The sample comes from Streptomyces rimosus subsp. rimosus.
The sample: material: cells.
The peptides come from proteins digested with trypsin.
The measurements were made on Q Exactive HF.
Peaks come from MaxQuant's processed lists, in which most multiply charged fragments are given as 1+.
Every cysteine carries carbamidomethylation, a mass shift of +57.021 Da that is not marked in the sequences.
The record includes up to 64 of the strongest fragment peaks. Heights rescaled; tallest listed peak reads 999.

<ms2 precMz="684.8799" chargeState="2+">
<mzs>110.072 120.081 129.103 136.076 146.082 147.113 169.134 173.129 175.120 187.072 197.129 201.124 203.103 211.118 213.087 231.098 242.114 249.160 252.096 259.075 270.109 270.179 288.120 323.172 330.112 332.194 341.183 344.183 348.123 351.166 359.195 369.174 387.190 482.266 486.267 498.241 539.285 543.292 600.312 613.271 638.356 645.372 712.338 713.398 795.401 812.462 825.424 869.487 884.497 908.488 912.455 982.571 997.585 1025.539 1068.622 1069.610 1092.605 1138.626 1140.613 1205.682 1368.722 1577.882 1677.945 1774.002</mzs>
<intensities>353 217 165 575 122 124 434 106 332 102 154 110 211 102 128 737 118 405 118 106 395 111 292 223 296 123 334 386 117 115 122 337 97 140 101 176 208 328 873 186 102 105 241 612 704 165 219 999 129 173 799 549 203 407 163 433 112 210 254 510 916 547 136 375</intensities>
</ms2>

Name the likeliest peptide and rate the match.
EGTVLGVLGPNGAGK (confidence 0.99)

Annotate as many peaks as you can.
147.113: y1; 332.194: y4; 543.292: y6; 600.312: y7; 713.398: y8; 812.462: y9; 869.487: y10; 982.571: y11; 187.072: b2; 288.120: b3; 387.190: b4; 129.103: y1-H2O; 270.109: b3-H2O; 369.174: b4-H2O; 482.266: b5-H2O; 539.285: b6-H2O; 638.356: b7-H2O; 359.195: a4